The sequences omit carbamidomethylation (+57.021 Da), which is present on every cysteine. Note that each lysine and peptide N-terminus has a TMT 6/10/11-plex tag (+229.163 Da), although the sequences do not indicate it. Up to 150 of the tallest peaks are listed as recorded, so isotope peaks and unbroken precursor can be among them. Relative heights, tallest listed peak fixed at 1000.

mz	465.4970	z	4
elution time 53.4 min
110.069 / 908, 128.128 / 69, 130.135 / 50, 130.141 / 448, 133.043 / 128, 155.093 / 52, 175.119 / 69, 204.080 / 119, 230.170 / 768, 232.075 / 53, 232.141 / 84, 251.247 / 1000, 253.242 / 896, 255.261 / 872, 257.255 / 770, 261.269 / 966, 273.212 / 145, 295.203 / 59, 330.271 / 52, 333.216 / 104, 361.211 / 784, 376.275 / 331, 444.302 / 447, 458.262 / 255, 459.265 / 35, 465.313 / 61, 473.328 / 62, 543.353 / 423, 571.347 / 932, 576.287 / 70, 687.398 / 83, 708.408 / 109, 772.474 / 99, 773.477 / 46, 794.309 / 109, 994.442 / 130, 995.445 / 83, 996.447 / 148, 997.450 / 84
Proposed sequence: MPLHCASEDGRK
Estimated confidence: 99%
Molecular formula: C72[13C]8H133N21[15N]2O23S2 | Monoisotopic mass: 1857.9595 Da | Precursor mass error: -0.3 ppm | Bonds covered: 6 of 11 | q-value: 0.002 | Protein: Uncharacterized protein (MGAL_10B005399, A0A8B6FD06) | Residues: 235-246 | Neutral mass: 1857.959 Da | Order not fixed by the main ion series: C5-D9, G10-R11
Labelled peaks: [(110.07, "imm H"), (128.13, "reporter"), (130.14, "reporter"), (130.14, "reporter"), (133.04, "imm C(cam)"), (230.17, "intact tag"), (295.20, "y3++"), (333.22, "a1"), (361.21, "b1"), (376.28, "y1"), (458.26, "b2"), (459.27, "b2 M+1"), (543.35, "a3"), (571.35, "b3"), (576.29, "y8++"), (687.40, "y4-NH3"), (708.41, "b4")]

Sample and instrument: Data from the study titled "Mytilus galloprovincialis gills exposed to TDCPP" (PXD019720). Material from Mytilus galloprovincialis was analysed. Sample conditions: run type: fraction series; material: gills; mixed conditions: control, solvent control (acetone) and TDCPP 10 µg/L at 7 and 28 days; extract: high pH reversed-phase peptide fraction; fraction: fraction 5. Protein digestion was performed with trypsin. The data come from LTQ Orbitrap Elite.